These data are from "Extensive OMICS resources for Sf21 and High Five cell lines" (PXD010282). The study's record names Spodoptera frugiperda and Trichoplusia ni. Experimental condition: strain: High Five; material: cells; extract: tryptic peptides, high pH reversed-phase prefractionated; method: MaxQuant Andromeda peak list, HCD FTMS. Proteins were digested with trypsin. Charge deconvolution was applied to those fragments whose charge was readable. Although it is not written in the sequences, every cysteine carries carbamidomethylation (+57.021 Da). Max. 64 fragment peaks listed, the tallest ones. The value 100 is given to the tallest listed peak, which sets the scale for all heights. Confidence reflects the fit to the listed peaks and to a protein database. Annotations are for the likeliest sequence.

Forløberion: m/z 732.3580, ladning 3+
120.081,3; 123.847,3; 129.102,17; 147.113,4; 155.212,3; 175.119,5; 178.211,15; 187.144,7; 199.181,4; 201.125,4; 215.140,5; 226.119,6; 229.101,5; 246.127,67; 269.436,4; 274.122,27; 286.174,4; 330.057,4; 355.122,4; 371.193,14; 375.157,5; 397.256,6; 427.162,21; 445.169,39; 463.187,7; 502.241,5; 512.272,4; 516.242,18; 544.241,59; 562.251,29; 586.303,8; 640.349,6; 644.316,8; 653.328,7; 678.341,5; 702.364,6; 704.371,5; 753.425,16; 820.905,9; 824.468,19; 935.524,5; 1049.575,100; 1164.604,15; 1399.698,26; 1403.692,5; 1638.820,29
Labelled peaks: y1-H2O (129.102), y1 (147.113), internal-PQ (226.119), a2 (246.127), b2 (274.122), internal-LEQ (371.193), y3 (397.256), b4 (516.242), y5 (640.349), b5 (644.316), internal-PQALQD (653.328), y6 (753.425), y7 (824.468), y9 (1049.575), y10 (1164.604), y12-NH3 (1403.692)
Sequence: CILEQMQQDPQALQDHLK
Chance of being right: 0.99
Mods: only the fixed ones; Chemical formula: C92H151N27O31S2; Calculated mass: 2194.0511 Da; Bonds covered: 10 of 17; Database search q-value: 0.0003; Protein match: Stress-induced-phosphoprotein 1 (LOC113497453, A0A7E5VWU5); Precursor neutral mass: 2194.052 Da; Order not shown by the fragments: C1-I2, L3-E4, M6-Q8, P10-Q11, Q14-D15, H16-L17